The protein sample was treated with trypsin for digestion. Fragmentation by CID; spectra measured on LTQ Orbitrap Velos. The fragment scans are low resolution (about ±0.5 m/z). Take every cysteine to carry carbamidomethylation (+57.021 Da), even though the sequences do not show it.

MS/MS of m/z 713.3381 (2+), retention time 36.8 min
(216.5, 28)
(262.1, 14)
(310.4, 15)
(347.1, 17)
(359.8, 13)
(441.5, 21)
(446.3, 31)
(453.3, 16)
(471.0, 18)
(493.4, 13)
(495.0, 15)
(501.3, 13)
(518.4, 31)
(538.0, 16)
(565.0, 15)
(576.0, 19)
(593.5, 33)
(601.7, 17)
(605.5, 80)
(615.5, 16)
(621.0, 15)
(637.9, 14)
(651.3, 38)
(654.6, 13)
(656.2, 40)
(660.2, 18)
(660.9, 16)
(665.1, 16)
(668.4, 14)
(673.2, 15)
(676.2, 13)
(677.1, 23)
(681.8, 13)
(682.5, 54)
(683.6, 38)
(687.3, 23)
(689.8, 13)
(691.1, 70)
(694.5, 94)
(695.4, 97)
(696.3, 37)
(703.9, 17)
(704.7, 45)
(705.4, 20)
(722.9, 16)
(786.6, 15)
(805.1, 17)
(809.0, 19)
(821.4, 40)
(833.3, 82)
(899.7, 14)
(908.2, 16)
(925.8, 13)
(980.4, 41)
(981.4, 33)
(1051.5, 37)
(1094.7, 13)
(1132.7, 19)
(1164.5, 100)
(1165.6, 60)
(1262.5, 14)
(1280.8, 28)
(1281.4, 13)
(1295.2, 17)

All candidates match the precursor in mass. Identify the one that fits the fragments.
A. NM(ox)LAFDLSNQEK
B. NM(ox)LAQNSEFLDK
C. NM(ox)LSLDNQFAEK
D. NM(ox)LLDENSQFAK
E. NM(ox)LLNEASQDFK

Answer: A
Matched b and y ion counts: 13 for A, 7 for B, 6 for C, 6 for D and 6 for E.

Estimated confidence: firm, 99%
Peak assignments:
y10	1164.5
y7	833.3
y5	605.5
y10 iso1	1165.6
precursor-H2O^2	704.7
y8	980.4
y11^2	656.2
b7	821.4
y9	1051.5
b5	593.5
y8 iso1	981.4
y4	518.4
b4	446.3
a3	347.1
b2	262.1
b11-NH3	1262.5
y4-NH3	501.3
y6^2	359.8